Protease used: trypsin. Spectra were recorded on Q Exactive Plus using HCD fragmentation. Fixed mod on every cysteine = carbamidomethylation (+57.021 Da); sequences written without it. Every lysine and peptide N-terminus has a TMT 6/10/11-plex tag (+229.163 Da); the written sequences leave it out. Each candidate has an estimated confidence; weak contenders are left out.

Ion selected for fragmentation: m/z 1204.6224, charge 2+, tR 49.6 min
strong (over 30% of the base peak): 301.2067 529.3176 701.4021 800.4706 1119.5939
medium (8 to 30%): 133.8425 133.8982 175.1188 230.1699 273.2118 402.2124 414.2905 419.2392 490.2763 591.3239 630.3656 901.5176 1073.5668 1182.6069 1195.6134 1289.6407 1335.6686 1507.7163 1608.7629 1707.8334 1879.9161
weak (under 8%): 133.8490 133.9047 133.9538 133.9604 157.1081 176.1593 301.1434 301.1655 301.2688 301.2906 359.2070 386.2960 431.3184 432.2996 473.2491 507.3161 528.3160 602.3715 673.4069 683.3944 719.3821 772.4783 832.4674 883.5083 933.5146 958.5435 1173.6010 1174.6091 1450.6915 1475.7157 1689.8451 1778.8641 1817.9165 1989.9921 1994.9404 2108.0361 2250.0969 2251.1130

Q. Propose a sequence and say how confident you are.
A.
1. ALDTAVTGDTDWTLQTAPFR - 99%

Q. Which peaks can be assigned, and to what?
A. {"157.1081": "y1-H2O", "175.1188": "y1", "230.1699": "cleaved tag", "273.2118": "a1", "301.2067": "b1", "386.2960": "a2", "402.2124": "y3-NH3", "414.2905": "b2", "419.2392": "y3", "473.2491": "y4-NH3", "490.2763": "y4", "529.3176": "b3", "591.3239": "y5", "602.3715": "a4", "630.3656": "b4", "673.4069": "a5", "683.3944": "b5-H2O", "701.4021": "b5", "719.3821": "y6", "772.4783": "a6", "800.4706": "b6", "832.4674": "y7", "883.5083": "b7-H2O", "901.5176": "b7", "933.5146": "y8", "958.5435": "b8", "1073.5668": "b9", "1119.5939": "y9", "1174.6091": "b10", "1195.6134": "parent-H2O^2+", "1289.6407": "b11", "1335.6686": "y11", "1450.6915": "y12", "1475.7157": "b12", "1507.7163": "y13", "1608.7629": "y14", "1689.8451": "b14", "1707.8334": "y15", "1778.8641": "y16", "1817.9165": "b15", "1879.9161": "y17", "1989.9921": "b17", "1994.9404": "y18", "2108.0361": "y19"}

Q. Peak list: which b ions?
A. b1, b2, b3, b4, b5, b6, b7, b8, b9, b10, b11, b12, b14, b15 and b17.

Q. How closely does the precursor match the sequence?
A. The error is +3.3 ppm relative to the theoretical m/z of 1204.6184.

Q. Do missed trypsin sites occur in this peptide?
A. Missed cleavages: none.

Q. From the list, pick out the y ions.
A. y1, y3, y4, y5, y6, y7, y8, y9, y11, y12, y13, y14, y15, y16, y17, y18 and y19.